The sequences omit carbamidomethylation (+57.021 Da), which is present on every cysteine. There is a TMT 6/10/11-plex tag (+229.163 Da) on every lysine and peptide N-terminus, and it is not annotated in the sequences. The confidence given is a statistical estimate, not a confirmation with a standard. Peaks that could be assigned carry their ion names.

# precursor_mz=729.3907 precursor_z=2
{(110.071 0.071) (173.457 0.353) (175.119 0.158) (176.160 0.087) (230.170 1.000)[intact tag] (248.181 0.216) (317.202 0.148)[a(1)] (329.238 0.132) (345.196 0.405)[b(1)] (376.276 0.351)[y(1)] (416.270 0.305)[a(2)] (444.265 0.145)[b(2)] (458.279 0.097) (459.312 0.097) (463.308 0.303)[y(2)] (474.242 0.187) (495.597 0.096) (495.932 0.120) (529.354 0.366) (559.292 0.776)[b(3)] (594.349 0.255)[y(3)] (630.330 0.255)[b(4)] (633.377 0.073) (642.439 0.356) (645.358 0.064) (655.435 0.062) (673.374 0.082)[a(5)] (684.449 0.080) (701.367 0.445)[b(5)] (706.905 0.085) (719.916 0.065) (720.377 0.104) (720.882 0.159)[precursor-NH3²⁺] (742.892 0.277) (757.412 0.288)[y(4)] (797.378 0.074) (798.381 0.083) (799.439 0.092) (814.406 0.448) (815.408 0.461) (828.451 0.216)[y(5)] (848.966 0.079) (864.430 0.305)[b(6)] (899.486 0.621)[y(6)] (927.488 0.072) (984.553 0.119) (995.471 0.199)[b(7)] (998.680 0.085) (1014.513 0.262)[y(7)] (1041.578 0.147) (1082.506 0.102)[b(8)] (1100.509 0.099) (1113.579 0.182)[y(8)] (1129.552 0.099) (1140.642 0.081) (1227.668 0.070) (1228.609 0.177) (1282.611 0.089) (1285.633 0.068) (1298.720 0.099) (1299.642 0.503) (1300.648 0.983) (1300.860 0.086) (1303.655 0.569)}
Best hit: DVDAAYMSK, very strong
Mods: only the fixed ones; Monoisotopic mass: 1456.7638 Da; Explained intensity: 47%; Backbone bonds with an ion: 8 of 8; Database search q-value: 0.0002; Precursor neutral mass: 1456.767 Da
Probable second peptide in the scan: SVLIPPTETNR, 2+, precursor 728.42. Ions: y(1) 175.12, b(3) 529.35, b(4) 642.44, y(7) 814.41, y(8) 927.49

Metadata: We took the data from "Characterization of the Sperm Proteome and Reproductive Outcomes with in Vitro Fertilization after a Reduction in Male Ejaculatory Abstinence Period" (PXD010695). The sample is from Homo sapiens. Sample details: material: sperm from semen; clinical group: normal. Digestion was done with trypsin. Setup: Orbitrap Fusion, HCD.